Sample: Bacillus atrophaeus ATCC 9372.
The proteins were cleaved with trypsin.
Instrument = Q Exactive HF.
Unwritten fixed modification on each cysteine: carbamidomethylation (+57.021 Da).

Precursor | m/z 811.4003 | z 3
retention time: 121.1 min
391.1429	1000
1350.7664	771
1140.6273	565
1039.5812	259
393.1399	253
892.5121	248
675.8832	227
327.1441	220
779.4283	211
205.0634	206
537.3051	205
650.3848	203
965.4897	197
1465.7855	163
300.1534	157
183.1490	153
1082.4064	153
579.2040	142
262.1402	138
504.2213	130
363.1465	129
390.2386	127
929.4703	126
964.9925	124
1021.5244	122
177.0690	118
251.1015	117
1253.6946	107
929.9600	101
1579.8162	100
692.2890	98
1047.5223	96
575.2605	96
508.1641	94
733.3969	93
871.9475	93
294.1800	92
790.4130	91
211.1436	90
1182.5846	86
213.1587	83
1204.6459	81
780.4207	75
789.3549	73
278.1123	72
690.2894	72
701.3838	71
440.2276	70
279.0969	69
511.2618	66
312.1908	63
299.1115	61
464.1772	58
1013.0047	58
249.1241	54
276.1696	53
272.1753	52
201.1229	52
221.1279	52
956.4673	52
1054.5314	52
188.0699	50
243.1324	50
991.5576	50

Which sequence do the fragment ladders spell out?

With m/z 811.4003 and charge 3+, the precursor has a neutral mass of 2431.179 Da.

Start at 19.018 (water plus a proton) and follow the y series from the C-terminus:
y2 262.1402: +243.1224 = a gap consistent with D + K, or R + S
y3 390.2386: +128.0984 = K
y4 537.3051: +147.0665 = F
y5 650.3848: +113.0797 = L/I
y6 779.4283: +129.0435 = E
y7 892.5121: +113.0838 = L/I
y8 1039.5812: +147.0691 = F
y9 1140.6273: +101.0461 = T
y10 1253.6946: +113.0673 = L/I
y11 1350.7664: +97.0718 = P
y12 1465.7855: +115.0191 = D
y13 1579.8162: +114.0307 = N
Difference between MH+ and the last y ion: 852.37 = a stretch of undetermined residues

We read the b series from the N-terminus, starting from a proton (1.007):
b2 205.0634: +204.0561 = a gap consistent with G + M(+15.99)
b3 391.1429: +186.0795 = W
b4 504.2213: +113.0784 = L/I
b5 575.2605: +71.0392 = A
b6 690.2894: +115.0289 = D
b(n) 1082.4064: +392.1170 = a stretch of undetermined residues

The complement of y 1579.8162 lies 163.09 from b 690.2894: Y

From these steps alone: [204.0561]WLADYNDPLTFLELFK[243.1224]. Read L as L or I.

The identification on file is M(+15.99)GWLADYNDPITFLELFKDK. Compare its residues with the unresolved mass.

Gap 204.0561 -> M(+15.99)G (204.057)
Gap 243.1224 -> DK (243.122)
Its calculated mass is 2431.177 Da, and the precursor gives 2431.179.

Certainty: firm
Interpreted peaks:
262.1402: y2
390.2386: y3
537.3051: y4
650.3848: y5
779.4283: y6
892.5121: y7
1039.5812: y8
1140.6273: y9
1253.6946: y10
1350.7664: y11
675.8832: y11++
1465.7855: y12
733.3969: y12++
1579.8162: y13
790.4130: y13++
871.9475: y14++
929.4703: y15++
964.9925: y16++
1021.5244: y17++
205.0634: b2
391.1429: b3
504.2213: b4
575.2605: b5
690.2894: b6
1082.4064: b9
956.4673: y16-NH3++
1013.0047: y17-NH3++
327.1441: b3-CH4SO
440.2276: b4-CH4SO
511.2618: b5-CH4SO
789.3549: b7-CH4SO
177.0690: a2
363.1465: a3
183.1490: PI-CO internal
211.1436: PI internal
221.1279: TF-CO internal
243.1324: LE internal
249.1241: TF internal
251.1015: DY-CO internal
276.1696: FK internal
278.1123: YN internal
279.0969: DY internal
294.1800: PIT-H2O internal
300.1534: LAD internal
312.1908: PIT internal
393.1399: DYN internal
464.1772: ADYN internal
508.1641: DYND internal
701.3838: PITFLE internal
965.4897: y16++ iso1